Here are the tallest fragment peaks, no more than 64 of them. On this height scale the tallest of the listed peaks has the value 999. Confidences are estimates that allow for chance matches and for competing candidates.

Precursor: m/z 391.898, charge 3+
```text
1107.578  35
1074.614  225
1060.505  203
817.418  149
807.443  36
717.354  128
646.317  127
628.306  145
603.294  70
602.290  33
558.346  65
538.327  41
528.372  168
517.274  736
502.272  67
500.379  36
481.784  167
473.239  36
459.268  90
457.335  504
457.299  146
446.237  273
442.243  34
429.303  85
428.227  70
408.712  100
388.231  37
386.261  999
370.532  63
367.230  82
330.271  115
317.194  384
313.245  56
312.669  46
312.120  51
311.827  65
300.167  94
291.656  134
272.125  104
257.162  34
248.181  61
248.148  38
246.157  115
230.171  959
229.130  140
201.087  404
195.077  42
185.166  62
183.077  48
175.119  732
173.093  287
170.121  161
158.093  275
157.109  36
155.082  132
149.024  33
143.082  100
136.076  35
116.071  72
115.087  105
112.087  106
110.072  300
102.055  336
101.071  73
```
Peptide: VK[TMT6plex]AEAEAAR
ID confidence: 99%
Lower-ranked matches: none found
Modifications: a TMT 6/10/11-plex tag on K2 | Elemental formula: C47[13C]4H89N14[15N]O16 | Monoisotopic mass: 1172.6716 Da | Matched intensity: 54% | Backbone bonds with an ion: 8 of 8 | Protein match: Plectin (PLEC, Q15149) | Species: Homo sapiens | Order taken from the database: none
Assignments:
imm(E)	102.06
imm(R-17)	112.09
y1-18	157.11
y1-17	158.09
y1	175.12
y2-17	229.13
cleaved tag	230.17
y2	246.16
AEA internal	272.13
y3-17	300.17
y3	317.19
y4-18	428.23
y4	446.24
b2	457.34
a3	500.38
y5	517.27
b3	528.37
K[TMT6plex]AE internal	558.35
y6-18	628.31
y6	646.32
y7	717.35
y8	1074.61

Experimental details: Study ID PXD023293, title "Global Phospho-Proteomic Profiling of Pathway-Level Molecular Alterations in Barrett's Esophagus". The sample comes from Homo sapiens. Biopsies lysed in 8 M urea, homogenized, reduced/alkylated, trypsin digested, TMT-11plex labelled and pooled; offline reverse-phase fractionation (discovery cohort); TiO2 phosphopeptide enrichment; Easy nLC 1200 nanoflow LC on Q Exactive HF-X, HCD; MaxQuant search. Sample conditions: material: esophageal biopsy; multiplexed: Barrett's esophagus, paired adjacent normal and non-Barrett's control biopsies. Cleavage enzyme: trypsin. Which instrument? Q Exactive HF-X. Processing: isotope clusters collapsed and converted to charge 1; other peaks left as measured.